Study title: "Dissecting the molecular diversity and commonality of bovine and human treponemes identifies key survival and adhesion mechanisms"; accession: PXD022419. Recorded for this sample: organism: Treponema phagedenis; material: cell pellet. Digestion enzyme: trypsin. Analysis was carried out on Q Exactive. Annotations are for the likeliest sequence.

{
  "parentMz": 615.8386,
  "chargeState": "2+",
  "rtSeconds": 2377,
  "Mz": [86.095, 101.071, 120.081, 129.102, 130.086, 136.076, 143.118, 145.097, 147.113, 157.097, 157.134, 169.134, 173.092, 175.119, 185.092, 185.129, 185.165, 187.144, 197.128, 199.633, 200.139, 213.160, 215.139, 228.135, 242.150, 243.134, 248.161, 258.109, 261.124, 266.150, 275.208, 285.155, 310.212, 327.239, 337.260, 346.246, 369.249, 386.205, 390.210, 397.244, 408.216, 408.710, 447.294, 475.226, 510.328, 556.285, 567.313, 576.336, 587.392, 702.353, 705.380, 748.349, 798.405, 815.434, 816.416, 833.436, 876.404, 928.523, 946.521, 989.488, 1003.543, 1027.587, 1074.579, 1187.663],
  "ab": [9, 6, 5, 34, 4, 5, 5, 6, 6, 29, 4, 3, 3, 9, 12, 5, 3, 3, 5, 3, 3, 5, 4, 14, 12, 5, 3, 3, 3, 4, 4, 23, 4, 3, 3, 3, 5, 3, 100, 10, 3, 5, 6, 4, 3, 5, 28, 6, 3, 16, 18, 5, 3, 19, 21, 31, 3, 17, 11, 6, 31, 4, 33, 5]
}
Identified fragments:
147.113  y1 +K
275.208  y2 +K
346.246  y3 +A
447.294  y4 +T
576.336  y5 +E
705.380  y6 +E
833.436  y7 +Q
946.521  y8 +I
1003.543  y9 +G
1074.579  y10 +A
157.097  b1 +[+43.0058]-L
228.135  b2 +A
285.155  b3 +G
130.086  y1-NH3
815.434  y7-H2O
816.416  y7-NH3
408.216  y7-H2O++
408.710  y7-NH3++
129.102  a1
200.139  a2
145.097  internal-TA-CO
173.092  internal-TA
242.150  internal-IQ
258.109  internal-QE
86.095  Imm-L/I
101.071  Imm-Q
Candidate: [+43.0058]-LAGIQEETAKK (prob. 85%)
Modifications: carbamylation on the N-terminus
Share of listed intensity explained: 52%
Bond coverage: 10 of 10
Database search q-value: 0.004
Source protein: Antigen TyF1 (FUT82_14230, A0A0B7GSH7)
Observed mass: 1229.663 Da